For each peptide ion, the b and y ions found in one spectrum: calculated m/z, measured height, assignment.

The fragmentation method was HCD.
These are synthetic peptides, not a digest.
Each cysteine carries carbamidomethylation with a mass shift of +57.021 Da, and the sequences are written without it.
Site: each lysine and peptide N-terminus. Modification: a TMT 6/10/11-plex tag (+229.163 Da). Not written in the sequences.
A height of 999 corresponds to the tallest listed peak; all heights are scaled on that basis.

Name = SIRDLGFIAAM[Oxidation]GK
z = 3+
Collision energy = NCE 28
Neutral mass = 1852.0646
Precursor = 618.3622
m/z 290.670, I 170, label y3(2+)
m/z 293.697, I 30, label b3(2+)
m/z 317.202, I 20, label b1
m/z 326.189, I 110, label y4(2+)
m/z 351.211, I 500, label b4(2+)
m/z 361.707, I 110, label y5(2+)
m/z 376.276, I 100, label y1
m/z 407.753, I 40, label b5(2+)
m/z 418.249, I 40, label y6(2+)
m/z 433.297, I 490, label y2
m/z 436.264, I 50, label b6(2+)
m/z 509.798, I 220, label b7(2+)
m/z 566.340, I 579, label b8(2+)
m/z 580.333, I 270, label y3
m/z 601.858, I 999, label b9(2+)
m/z 637.377, I 769, label b10(2+)
m/z 651.370, I 260, label y4
m/z 710.895, I 200, label b11(2+)
m/z 722.407, I 210, label y5
m/z 835.491, I 30, label y6
m/z 1018.588, I 40, label b7
m/z 1131.672, I 60, label b8
m/z 1152.665, I 40, label y9
m/z 1202.709, I 40, label b9

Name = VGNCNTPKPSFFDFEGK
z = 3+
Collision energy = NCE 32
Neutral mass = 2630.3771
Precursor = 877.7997
m/z 329.239, I 274, label b1
m/z 376.276, I 113, label y1
m/z 386.260, I 129, label b2
m/z 433.297, I 403, label y2
m/z 500.303, I 81, label b3
m/z 562.340, I 129, label y3
m/z 660.334, I 64, label b4
m/z 665.371, I 999, label b8(2+)
m/z 709.408, I 580, label y4
m/z 713.897, I 16, label b9(2+)
m/z 757.414, I 145, label b10(2+)
m/z 774.377, I 145, label b5
m/z 824.435, I 177, label y5
m/z 830.461, I 48, label y10(2+)
m/z 830.948, I 161, label b11(2+)
m/z 875.424, I 258, label b6
m/z 878.987, I 435, label y11(2+)
m/z 904.482, I 113, label b12(2+)
m/z 929.511, I 97, label y12(2+)
m/z 961.995, I 564, label b13(2+)
m/z 971.504, I 161, label y6
m/z 986.533, I 48, label y13(2+)
m/z 1035.530, I 48, label b14(2+)
m/z 1066.548, I 48, label y14(2+)
m/z 1100.051, I 113, label b15(2+)
m/z 1118.572, I 64, label y7
m/z 1123.569, I 32, label y15(2+)
m/z 1128.562, I 32, label b16(2+)
m/z 1152.080, I 193, label y16(2+)
m/z 1205.604, I 48, label y8
m/z 1302.657, I 370, label y9
m/z 1329.735, I 48, label b8
m/z 1756.967, I 32, label y11

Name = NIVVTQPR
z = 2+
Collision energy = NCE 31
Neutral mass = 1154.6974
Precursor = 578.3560
m/z 175.119, I 949, label y1
m/z 272.172, I 300, label y2
m/z 344.213, I 659, label b1
m/z 457.297, I 509, label b2
m/z 501.278, I 140, label y4
m/z 556.366, I 999, label b3
m/z 600.346, I 310, label y5
m/z 655.434, I 769, label b4
m/z 699.415, I 599, label y6
m/z 756.482, I 420, label b5
m/z 812.499, I 619, label y7
m/z 884.540, I 749, label b6
m/z 981.593, I 290, label b7

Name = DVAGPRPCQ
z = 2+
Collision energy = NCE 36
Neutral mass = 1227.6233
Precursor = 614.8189
m/z 345.197, I 500, label b1
m/z 444.266, I 310, label b2
m/z 515.303, I 250, label b3
m/z 572.324, I 999, label b4
m/z 657.314, I 130, label y5
m/z 669.377, I 130, label b5
m/z 714.335, I 190, label y6
m/z 785.372, I 270, label y7
m/z 884.441, I 649, label y8